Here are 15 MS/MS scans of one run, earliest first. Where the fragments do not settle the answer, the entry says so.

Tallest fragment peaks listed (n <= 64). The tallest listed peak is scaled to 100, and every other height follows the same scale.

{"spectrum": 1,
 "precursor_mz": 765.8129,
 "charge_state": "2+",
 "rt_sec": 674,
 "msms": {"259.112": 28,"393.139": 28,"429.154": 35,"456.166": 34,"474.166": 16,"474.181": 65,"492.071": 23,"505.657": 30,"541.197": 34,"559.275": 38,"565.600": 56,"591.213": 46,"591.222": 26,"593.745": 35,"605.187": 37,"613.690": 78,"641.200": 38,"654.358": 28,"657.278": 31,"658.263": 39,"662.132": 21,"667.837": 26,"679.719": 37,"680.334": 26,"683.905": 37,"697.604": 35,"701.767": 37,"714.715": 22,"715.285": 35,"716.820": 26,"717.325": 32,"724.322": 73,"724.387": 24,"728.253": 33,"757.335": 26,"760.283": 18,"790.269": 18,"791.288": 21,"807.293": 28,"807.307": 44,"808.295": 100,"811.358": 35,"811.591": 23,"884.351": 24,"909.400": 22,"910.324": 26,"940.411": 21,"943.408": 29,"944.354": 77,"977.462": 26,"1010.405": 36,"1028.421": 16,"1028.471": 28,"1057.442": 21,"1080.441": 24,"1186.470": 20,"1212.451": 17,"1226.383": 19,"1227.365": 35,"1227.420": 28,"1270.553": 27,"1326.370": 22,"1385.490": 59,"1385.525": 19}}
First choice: TNEEIHSESY(+79.97)NK
Posterior probability: 99%
Mods: phosphorylation on Y10
Formula: C60H92N17O28P
Matched intensity: 29%
Measured neutral mass: 1529.611 Da
Residues the ladder does not order: S9-K12
Fragment ions:
944.354,y7
724.322,b6
474.181,b4
658.263,y10(2+)
1010.405,b9-NH3
715.285,y11(2+)
811.358,b7
593.745,y9(2+)
456.166,b4-H2O
717.325,prec-H3PO4(2+) M+1
807.293,y6
716.820,prec-H3PO4(2+)
591.222,y4
940.411,b8
1057.442,y8
1186.470,y9
790.269,y6-NH3

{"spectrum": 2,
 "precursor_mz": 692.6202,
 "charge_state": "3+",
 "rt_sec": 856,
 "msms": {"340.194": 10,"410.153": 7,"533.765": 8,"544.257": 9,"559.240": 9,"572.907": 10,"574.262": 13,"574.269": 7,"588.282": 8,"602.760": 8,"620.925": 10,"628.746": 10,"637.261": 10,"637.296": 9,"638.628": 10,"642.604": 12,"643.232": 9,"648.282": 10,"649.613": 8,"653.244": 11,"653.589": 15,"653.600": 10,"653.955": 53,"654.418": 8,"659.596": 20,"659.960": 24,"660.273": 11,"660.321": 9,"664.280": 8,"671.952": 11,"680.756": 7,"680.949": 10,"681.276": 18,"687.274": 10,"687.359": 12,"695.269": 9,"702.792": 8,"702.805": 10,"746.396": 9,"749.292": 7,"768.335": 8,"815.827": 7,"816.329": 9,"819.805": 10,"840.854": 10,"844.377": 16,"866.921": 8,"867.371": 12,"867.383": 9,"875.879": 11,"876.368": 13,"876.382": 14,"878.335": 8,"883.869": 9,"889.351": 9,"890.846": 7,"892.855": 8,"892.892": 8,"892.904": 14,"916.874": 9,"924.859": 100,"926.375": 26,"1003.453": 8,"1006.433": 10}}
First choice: VQAM(+15.99)QISS(+79.97)EKEEDDNEK
Posterior probability: 65%
Competing matches: VQAM(+15.99)QIS(+79.97)SEKEEDDNEK, probability 35%
Positional isomers that this scan does not fully resolve.
Measured neutral mass: 2074.839 Da
Fragment ions under the best match:
924.859,y15(2+)
659.960,prec-H3PO4(3+)
659.596,y16(3+)
876.382,y15-H3PO4(2+) M+1
574.262,b5
687.359,b6
875.879,y15-H3PO4(2+)
1006.433,y8
702.805,y12-H3PO4(2+)
816.329,y13(2+) M+1
695.269,y11(2+)
889.351,y14(2+)
643.232,y10-NH3(2+)
559.240,y9-H2O(2+)
602.760,y10-H3PO4(2+)
878.335,y7
664.280,b11(2+)
815.827,y13(2+)
749.292,y6

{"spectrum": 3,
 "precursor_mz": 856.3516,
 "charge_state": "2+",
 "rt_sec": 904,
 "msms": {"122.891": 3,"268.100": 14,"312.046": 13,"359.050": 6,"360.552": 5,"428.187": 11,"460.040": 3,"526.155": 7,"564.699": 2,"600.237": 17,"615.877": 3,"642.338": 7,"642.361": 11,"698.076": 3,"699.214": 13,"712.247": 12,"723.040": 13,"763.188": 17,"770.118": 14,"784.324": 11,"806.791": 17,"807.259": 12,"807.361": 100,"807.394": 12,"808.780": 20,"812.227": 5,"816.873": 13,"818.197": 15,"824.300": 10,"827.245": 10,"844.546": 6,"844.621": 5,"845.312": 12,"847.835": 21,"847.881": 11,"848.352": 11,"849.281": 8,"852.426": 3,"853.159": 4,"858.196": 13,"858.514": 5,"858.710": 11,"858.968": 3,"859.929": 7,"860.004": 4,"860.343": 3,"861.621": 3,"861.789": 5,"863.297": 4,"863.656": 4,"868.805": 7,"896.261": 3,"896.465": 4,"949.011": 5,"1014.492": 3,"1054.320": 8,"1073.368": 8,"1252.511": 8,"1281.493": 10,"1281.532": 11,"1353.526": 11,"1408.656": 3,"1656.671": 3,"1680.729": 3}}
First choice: SRDS(+79.97)GDENEPIQER
Posterior probability: 80%
Competing matches: S(+79.97)RDSGDENEPIQER, probability 10%
Positional isomers that this scan does not fully resolve.
Measured neutral mass: 1710.689 Da
Fragment ions under the best match:
807.361,prec-H3PO4(2+)
847.835,prec-NH3(2+)
600.237,b6-H3PO4
428.187,b4-H3PO4
642.361,y5
1353.526,y11
827.245,b7
526.155,b4
1014.492,y8

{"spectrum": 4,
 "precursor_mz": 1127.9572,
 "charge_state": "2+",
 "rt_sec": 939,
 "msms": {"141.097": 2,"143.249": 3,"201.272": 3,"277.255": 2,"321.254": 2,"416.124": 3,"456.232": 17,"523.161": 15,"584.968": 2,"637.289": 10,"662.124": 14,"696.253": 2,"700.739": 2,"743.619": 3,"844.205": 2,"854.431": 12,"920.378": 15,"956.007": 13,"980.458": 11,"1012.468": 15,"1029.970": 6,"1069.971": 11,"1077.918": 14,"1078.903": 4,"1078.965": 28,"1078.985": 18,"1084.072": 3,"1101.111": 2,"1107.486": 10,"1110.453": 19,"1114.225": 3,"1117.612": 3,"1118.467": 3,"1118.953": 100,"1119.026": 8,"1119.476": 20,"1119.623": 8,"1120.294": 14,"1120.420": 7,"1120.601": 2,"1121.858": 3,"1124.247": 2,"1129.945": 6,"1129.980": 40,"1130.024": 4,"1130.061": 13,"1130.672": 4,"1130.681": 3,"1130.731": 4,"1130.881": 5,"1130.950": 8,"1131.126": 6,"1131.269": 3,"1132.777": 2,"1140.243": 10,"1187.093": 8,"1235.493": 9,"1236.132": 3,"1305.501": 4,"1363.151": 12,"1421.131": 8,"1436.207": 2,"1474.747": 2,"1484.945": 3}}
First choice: ES(+79.97)LSTHTSPSQSPNS(+79.97)VHGSR
Posterior probability: 5%
Competing matches: ES(+79.97)LSTHTSPSQS(+79.97)PNSVHGSR, probability 5%; ESLSTHT(+79.97)SPSQSPNS(+79.97)VHGSR, probability 5%; ESLSTHTS(+79.97)PSQSPNS(+79.97)VHGSR, probability 5%
Positional isomers that this scan does not fully resolve.
Measured neutral mass: 2253.900 Da
Fragment ions under the best match:
1118.953,prec-H2O(2+)
1078.965,prec-H3PO4(2+)
456.232,y4
637.289,b6-H3PO4
1235.493,b11
1305.501,b12-NH3

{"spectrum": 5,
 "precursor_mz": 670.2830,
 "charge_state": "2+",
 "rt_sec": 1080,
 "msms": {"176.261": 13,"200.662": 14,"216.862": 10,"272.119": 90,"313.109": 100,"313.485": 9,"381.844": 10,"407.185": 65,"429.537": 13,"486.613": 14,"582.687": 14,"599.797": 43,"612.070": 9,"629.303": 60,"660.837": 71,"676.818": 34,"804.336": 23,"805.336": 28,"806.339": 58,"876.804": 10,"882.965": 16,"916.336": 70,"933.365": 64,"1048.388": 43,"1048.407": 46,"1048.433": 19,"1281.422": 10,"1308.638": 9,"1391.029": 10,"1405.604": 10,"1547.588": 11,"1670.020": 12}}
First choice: YKDESDY(+79.97)ALR
Posterior probability: 90%
Mods: phosphorylation on Y7
Formula: C55H83N14O23P
Matched intensity: 27%
Measured neutral mass: 1338.551 Da
Residues the ladder does not order: Y1-K2, S5-R10
Fragment ions:
916.336,y7-NH3
407.185,b3
933.365,y7
1048.407,y8
804.336,y6

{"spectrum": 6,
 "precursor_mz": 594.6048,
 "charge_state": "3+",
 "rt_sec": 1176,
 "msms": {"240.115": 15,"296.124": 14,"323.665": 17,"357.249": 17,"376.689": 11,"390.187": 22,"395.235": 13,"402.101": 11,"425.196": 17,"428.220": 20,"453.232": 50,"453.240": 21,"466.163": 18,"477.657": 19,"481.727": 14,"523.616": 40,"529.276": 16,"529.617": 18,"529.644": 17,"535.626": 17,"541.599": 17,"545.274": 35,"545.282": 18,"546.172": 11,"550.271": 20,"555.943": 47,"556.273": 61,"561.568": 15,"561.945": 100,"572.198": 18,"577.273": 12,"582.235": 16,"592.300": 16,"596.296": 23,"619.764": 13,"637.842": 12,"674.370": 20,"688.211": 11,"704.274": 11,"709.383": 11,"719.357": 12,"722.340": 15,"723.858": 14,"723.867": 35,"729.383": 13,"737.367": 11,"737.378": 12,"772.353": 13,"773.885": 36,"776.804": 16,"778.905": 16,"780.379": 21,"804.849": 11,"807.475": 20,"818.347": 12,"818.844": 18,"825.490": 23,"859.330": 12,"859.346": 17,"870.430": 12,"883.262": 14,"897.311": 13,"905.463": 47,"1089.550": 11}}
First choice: HTTSVS(+79.97)PSPAGRS(+79.97)PLK
Posterior probability: 70%
Competing matches: HTTS(+79.97)VSPSPAGRS(+79.97)PLK, probability 10%
Positional isomers that this scan does not fully resolve.
Measured neutral mass: 1780.793 Da
Fragment ions under the best match:
561.945,prec-H3PO4(3+)
453.232,y8(2+)
905.463,y8
773.885,y15-H3PO4(2+)
545.274,y10(2+)
390.187,b8-H3PO4(2+)
807.475,y8-H3PO4
818.844,b15(2+) M+1
357.249,y3
772.353,y14(2+)
619.764,y11-H2O(2+)
818.347,b15(2+)
859.330,b8-H2O
719.357,y6-H2O
737.367,y6
1089.550,y10
704.274,b13-H2O(2+)

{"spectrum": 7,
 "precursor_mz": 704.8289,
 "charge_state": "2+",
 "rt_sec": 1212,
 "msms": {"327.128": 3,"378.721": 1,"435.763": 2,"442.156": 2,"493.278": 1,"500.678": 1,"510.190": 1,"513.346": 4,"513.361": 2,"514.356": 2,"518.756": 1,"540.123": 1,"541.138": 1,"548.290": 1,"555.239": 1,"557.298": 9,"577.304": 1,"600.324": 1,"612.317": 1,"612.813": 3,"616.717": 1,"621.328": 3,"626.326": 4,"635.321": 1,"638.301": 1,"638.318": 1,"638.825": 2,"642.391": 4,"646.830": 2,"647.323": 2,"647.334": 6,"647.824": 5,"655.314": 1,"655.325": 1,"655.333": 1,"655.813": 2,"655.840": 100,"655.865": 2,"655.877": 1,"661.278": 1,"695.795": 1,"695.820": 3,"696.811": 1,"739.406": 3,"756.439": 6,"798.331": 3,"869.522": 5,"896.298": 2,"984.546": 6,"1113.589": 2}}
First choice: S(+79.97)QEDLNEPIKR
Posterior probability: 99%
Mods: phosphorylation on S1
Formula: C55H94N17O24P
Matched intensity: 76%
Measured neutral mass: 1407.643 Da
Residues the ladder does not order: P8-R11
Fragment ions:
655.840,prec-H3PO4(2+)
557.298,y9(2+)
756.439,y6
984.546,y8
869.522,y7
642.391,y5
513.346,y4
612.813,y10-NH3(2+)
621.328,y10(2+)
798.331,b7-H3PO4
695.820,prec-H2O(2+)
327.128,b3-H3PO4
739.406,y6-NH3
442.156,b4-H3PO4
896.298,b7
1113.589,y9
540.123,b4
548.290,y9-H2O(2+)
612.317,y10-H2O(2+)
378.721,y6(2+)
555.239,b5-H3PO4

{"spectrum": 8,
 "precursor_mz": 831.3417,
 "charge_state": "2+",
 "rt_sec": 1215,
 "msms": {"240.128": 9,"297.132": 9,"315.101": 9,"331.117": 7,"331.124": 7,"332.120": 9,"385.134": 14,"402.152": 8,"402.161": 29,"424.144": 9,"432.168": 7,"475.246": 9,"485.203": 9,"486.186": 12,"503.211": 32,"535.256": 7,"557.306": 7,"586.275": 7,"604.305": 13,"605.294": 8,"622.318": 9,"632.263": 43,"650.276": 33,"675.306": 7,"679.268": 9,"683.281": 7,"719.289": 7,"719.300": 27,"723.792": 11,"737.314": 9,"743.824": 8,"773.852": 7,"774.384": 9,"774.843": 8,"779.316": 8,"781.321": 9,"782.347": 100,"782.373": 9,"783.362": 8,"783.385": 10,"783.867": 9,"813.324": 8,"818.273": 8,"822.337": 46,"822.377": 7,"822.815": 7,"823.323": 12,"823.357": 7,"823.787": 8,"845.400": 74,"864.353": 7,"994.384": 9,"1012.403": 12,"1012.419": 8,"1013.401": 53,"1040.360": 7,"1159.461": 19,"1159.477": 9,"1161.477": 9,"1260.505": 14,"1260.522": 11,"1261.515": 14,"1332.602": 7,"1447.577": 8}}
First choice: SQDATFS(+79.97)PGSEQAEK
Posterior probability: 98%
Mods: phosphorylation on S7
Formula: C65H101N18O31P
Matched intensity: 61%
Measured neutral mass: 1660.669 Da
Residues the ladder does not order: S1-Q2, P8-S10, Q12-K15
Fragment ions:
782.347,prec-H3PO4(2+)
845.400,y8
822.337,prec-H2O(2+)
632.263,b6-H2O
650.276,b6
503.211,b5
402.161,b4
719.300,b7-H3PO4
1159.461,y10
1261.515,y11 M+1
385.134,b4-NH3
604.305,y5
1012.403,y9
486.186,b5-NH3
823.323,prec-NH3(2+) M+1
723.792,y13(2+)
1260.522,y11
994.384,y9-H2O
485.203,b5-H2O
475.246,y4
779.316,y14-NH3(2+)
822.815,prec-NH3(2+)
1040.360,b10-H2O
331.124,b3
586.275,y5-H2O

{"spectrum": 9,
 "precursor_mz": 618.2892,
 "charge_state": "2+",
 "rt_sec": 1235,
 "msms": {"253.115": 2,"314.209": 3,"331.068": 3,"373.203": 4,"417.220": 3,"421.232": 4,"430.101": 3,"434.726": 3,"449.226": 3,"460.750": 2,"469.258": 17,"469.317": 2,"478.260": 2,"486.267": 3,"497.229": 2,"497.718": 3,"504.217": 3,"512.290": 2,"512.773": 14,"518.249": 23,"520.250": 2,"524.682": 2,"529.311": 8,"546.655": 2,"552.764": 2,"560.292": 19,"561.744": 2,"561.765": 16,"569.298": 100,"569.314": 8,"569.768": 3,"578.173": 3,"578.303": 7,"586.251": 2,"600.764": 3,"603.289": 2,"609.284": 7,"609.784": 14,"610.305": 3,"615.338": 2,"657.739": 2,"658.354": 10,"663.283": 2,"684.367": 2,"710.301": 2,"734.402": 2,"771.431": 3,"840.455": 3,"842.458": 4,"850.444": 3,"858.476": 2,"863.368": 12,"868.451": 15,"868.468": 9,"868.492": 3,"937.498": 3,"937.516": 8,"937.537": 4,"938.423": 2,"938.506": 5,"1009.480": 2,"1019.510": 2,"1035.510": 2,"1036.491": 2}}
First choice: (+42.01)-ASPS(+79.97)LERPEK
Posterior probability: 95%
Mods: acetylation on the N-terminus and phosphorylation on S4
Formula: C49H83N14O21P
Matched intensity: 54%
Measured neutral mass: 1234.564 Da
Residues the ladder does not order: P3-S4, P8-K10
Fragment ions:
569.298,prec-H3PO4(2+)
518.249,y8(2+)
469.258,y8-H3PO4(2+)
561.765,y9(2+)
512.773,y9-H3PO4(2+)
863.368,b7
658.354,y5
937.516,y8-H3PO4
529.311,y4
609.284,prec-H2O(2+)
771.431,y6
840.455,y7-H3PO4
663.283,PS(+79.97)LER internal
552.764,y9-H2O(2+)

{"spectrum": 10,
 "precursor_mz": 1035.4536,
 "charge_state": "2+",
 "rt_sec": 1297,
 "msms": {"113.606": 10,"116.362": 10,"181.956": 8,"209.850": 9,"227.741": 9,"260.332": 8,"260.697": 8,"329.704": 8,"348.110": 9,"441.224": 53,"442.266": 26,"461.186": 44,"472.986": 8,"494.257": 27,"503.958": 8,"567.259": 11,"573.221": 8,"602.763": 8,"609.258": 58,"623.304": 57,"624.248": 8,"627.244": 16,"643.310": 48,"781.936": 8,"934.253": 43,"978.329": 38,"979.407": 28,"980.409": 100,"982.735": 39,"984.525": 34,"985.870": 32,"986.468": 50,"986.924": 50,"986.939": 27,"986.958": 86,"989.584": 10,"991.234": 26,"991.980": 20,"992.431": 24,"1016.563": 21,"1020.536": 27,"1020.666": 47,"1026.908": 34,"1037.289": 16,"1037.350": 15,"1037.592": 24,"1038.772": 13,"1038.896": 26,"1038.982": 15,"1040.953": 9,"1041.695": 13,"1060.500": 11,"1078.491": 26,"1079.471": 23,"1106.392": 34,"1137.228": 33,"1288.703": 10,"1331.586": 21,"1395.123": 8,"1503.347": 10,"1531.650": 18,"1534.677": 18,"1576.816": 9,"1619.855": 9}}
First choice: RSSQPSPT(+79.97)AVPASDS(+79.97)PPTK
Posterior probability: 50%
Competing matches: RSS(+79.97)QPSPTAVPASDS(+79.97)PPTK, probability 15%; RSSQPSPT(+79.97)AVPAS(+79.97)DSPPTK, probability 5%; RS(+79.97)SQPSPTAVPASDS(+79.97)PPTK, probability 5%
Positional isomers that this scan does not fully resolve.
Measured neutral mass: 2068.893 Da
Fragment ions under the best match:
609.258,y5
441.224,b4-H2O
986.468,prec-H3PO4(2+)
643.310,b6
979.407,y9
1078.491,y10
442.266,y4
992.431,b9

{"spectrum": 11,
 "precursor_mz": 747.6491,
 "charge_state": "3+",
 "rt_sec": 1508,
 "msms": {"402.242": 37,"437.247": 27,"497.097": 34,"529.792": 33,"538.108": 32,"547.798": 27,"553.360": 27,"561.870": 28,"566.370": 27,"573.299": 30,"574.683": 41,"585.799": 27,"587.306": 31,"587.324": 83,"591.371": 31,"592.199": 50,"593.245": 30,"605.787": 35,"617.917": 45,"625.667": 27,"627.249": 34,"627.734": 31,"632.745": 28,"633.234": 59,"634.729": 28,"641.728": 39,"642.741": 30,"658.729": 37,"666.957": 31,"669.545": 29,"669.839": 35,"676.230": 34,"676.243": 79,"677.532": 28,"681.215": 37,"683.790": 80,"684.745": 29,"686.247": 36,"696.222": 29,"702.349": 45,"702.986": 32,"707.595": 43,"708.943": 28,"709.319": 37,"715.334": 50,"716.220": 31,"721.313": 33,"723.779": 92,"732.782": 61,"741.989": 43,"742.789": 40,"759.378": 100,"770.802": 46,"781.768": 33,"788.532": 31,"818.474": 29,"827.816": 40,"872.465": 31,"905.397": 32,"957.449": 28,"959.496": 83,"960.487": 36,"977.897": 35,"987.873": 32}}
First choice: S(+79.97)SGGSEHSTEGSVSLGDGQLNR
Posterior probability: 25%
Competing matches: SSGGS(+79.97)EHSTEGSVSLGDGQLNR, probability 20%; SS(+79.97)GGSEHSTEGSVSLGDGQLNR, probability 20%; SSGGSEHS(+79.97)TEGSVSLGDGQLNR, probability 15%
Positional isomers that this scan does not fully resolve.
Measured neutral mass: 2239.925 Da
Fragment ions under the best match:
759.378,y7
959.496,y9
587.324,y5
676.243,b14-H2O(2+)
732.782,b15-H2O(2+)
592.199,b12(2+)
702.349,y6
741.989,prec-NH3(3+)
827.816,b17(2+)
641.728,b13(2+)
402.242,y3
721.313,b16-H3PO4(2+)
529.792,y10(2+)
872.465,y8
573.299,y11(2+)

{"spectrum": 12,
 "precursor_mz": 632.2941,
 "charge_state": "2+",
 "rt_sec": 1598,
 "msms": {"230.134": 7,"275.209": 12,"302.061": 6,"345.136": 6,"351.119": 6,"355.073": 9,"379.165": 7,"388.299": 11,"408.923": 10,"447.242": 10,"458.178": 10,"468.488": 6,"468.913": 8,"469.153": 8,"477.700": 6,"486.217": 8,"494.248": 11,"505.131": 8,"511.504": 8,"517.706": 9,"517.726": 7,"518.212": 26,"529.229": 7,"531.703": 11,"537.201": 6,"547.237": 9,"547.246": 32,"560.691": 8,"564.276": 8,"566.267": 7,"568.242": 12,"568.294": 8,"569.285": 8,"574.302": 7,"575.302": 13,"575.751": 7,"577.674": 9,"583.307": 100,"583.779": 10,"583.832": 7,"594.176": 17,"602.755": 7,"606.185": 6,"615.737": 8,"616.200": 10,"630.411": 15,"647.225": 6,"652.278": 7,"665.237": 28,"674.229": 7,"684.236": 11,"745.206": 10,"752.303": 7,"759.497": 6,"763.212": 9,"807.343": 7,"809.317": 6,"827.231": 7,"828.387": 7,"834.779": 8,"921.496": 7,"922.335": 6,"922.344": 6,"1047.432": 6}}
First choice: SFNC(+57.02)S(+79.97)SLLKK
Posterior probability: 35%
Competing matches: SFNC(+57.02)SS(+79.97)LLKK, probability 30%; S(+79.97)FNC(+57.02)SSLLKK, probability 25%
Positional isomers that this scan does not fully resolve.
Measured neutral mass: 1262.574 Da
Fragment ions under the best match:
583.307,prec-H3PO4(2+)
665.237,b6-H3PO4
275.209,y2
388.299,y3
745.206,b6-H2O
763.212,b6

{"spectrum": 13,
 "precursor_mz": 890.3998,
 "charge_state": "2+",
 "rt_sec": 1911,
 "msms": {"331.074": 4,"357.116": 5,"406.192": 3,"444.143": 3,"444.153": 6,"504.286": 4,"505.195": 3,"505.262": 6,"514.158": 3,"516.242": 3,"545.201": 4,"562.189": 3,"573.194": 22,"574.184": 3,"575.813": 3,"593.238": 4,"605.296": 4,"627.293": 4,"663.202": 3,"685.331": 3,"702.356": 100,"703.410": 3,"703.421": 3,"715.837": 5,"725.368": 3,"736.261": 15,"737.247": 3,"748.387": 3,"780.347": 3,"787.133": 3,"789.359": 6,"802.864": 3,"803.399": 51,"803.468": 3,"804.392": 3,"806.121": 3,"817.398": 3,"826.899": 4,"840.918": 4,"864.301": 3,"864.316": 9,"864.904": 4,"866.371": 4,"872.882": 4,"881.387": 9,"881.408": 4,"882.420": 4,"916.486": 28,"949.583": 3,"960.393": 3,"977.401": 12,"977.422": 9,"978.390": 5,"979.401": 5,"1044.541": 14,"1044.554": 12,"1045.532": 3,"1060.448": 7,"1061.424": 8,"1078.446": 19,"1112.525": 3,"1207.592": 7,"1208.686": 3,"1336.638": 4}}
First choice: SY(+79.97)IEYQLTPTNTNR
Posterior probability: 99%
Mods: phosphorylation on Y2
Formula: C74H115N20O29P
Matched intensity: 66%
Measured neutral mass: 1778.785 Da
Residues the ladder does not order: S1-Y2, T10-R14
Fragment ions:
702.356,y6
803.399,y7
916.486,y8
573.194,b4
1078.446,b8
736.261,b5
1044.541,y9
977.401,b7
864.316,b6
881.387,prec-H2O(2+)
1061.424,b8-NH3
1207.592,y10
1060.448,b8-H2O
444.153,b3
1336.638,y11
331.074,b2
605.296,y5
545.201,a4
725.368,y12(2+)
685.331,y6-NH3

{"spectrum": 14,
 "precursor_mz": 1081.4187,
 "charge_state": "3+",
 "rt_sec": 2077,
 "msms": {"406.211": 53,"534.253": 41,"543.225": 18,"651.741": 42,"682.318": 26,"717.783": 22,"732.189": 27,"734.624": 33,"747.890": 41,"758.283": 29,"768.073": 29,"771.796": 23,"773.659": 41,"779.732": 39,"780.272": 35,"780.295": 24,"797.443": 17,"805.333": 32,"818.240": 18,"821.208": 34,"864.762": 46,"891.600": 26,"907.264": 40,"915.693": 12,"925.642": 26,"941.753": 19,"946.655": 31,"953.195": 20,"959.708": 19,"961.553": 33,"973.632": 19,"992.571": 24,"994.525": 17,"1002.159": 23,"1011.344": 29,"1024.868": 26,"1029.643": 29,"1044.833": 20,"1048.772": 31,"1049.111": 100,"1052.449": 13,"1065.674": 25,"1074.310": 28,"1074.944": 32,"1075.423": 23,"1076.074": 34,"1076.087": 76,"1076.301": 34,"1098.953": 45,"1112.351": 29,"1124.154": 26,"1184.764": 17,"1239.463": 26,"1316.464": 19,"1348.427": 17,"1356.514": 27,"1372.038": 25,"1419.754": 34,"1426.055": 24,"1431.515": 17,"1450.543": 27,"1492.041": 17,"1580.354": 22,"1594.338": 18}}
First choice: STGVSFWTQDSDENEQEQQS(+79.97)DTEEGSNK
Posterior probability: 55%
Competing matches: STGVSFWTQDSDENEQEQQSDT(+79.97)EEGSNK, probability 5%
Positional isomers that this scan does not fully resolve.
Measured neutral mass: 3241.234 Da
Fragment ions under the best match:
1049.111,prec-H3PO4(3+) M+1
651.741,y11(2+)
534.253,y5
1048.772,prec-H3PO4(3+)
1239.463,y21(2+)
780.295,y13(2+)
771.796,y13-NH3(2+)
1075.423,prec-H2O(3+)
1431.515,y12

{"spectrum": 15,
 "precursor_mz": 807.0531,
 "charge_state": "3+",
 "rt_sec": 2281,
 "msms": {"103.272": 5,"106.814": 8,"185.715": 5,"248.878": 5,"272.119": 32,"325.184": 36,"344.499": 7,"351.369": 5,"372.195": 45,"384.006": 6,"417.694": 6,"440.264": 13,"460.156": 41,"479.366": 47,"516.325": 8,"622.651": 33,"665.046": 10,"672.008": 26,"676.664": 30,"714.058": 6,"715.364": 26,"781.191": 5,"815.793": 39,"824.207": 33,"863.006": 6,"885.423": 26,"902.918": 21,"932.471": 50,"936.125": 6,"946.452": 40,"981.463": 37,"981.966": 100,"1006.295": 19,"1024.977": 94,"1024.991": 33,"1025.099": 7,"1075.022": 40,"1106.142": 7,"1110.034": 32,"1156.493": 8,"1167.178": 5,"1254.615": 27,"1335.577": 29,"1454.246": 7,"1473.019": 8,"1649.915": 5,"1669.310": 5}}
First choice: EAAVSASDILQESAIHS(+79.97)PGTVEK
Posterior probability: 45%
Competing matches: EAAVSAS(+79.97)DILQESAIHSPGTVEK, probability 10%
Positional isomers that this scan does not fully resolve.
Measured neutral mass: 2418.137 Da
Fragment ions under the best match:
1024.977,y19(2+)
932.471,y18-H3PO4(2+)
981.463,y18(2+)
1110.034,y21(2+)
272.119,b3

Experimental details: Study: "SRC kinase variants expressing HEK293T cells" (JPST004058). The specimen is from Homo sapiens. The sample: strain: HEK293T; material: cell lysate; extract: TiO2 phosphopeptide enrichment. Cleavage enzyme: trypsin.